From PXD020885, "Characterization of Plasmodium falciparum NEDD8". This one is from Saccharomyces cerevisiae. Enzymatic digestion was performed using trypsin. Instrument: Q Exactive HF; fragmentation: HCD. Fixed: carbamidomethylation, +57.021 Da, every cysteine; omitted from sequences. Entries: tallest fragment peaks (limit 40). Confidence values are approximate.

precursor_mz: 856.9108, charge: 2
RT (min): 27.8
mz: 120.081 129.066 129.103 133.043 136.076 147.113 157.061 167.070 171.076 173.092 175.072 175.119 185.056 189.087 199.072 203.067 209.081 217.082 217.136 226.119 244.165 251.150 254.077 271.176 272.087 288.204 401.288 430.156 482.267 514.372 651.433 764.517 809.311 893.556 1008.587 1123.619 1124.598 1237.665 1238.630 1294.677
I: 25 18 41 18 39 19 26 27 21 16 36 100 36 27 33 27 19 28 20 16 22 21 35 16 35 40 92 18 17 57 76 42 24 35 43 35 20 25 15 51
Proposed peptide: DSSEGNDDELHILLR
Match confidence: 99%
Alternatives: -
Molecular formula: C70H113N21O29; Theoretical neutral mass: 1711.8013 Da; Mass error: +3.3 ppm; Cleavages seen: 12 of 14; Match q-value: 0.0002; Protein's organism: Saccharomyces cerevisiae; Neutral mass: 1711.807 Da; Residues whose order the peaks leave open: D1-S2, S3-E4
Assignments: 175.119 is y1, 288.204 is y2, 401.288 is y3, 514.372 is y4, 651.433 is y5, 764.517 is y6, 893.556 is y7, 1008.587 is y8, 1123.619 is y9, 1237.665 is y10, 1294.677 is y11, 203.067 is b2, 271.176 is y2-17, 185.056 is b2-18, 272.087 is b3-18, 175.072 is a2, 189.087 is internal-SE-28, 199.072 is internal-SE-18, 217.082 is internal-SE, 251.150 is internal-LH